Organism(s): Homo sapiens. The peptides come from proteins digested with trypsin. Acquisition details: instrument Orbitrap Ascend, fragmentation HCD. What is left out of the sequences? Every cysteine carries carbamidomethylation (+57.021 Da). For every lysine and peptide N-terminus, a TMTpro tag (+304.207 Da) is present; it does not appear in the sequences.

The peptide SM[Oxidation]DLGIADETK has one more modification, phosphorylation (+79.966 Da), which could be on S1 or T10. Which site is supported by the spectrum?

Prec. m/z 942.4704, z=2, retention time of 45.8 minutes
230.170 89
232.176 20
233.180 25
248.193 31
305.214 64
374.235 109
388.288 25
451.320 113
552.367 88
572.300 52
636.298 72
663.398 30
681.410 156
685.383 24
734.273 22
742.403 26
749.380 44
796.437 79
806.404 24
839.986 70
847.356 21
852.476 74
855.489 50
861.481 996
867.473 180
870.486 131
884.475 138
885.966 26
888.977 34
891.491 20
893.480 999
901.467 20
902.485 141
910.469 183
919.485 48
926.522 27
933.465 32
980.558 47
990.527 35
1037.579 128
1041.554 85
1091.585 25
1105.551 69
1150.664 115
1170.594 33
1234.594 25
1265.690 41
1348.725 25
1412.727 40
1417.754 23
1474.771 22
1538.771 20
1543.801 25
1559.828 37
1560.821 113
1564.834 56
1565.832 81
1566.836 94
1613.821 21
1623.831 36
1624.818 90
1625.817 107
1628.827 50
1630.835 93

It is on S1, making the peptide S[Phospho]M[Oxidation]DLGIADETK. Compatible with y3 at 681.410, y5 at 867.473 and y7 at 1037.579: S1. Not compatible: T10.

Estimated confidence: near certain
Fragment matches: 305.214 tag ion, 451.320 y1, 552.367 y2, 636.298 b3-H3PO4, 663.398 y3-H2O, 681.410 y3, 734.273 b3, 749.380 b4-H3PO4, 796.437 y4, 806.404 b5-H3PO4, 847.356 b4, 867.473 y5, 893.480 parent-H3PO4^2, 910.469 parent-CH4SO^2, 919.485 b6-H3PO4, 933.465 parent-H2O^2, 980.558 y6, 990.527 b7-H3PO4, 1037.579 y7, 1105.551 b8-H3PO4, 1150.664 y8, 1234.594 b9-H3PO4, 1265.690 y9, 1348.725 y10-CH4SO, 1412.727 y10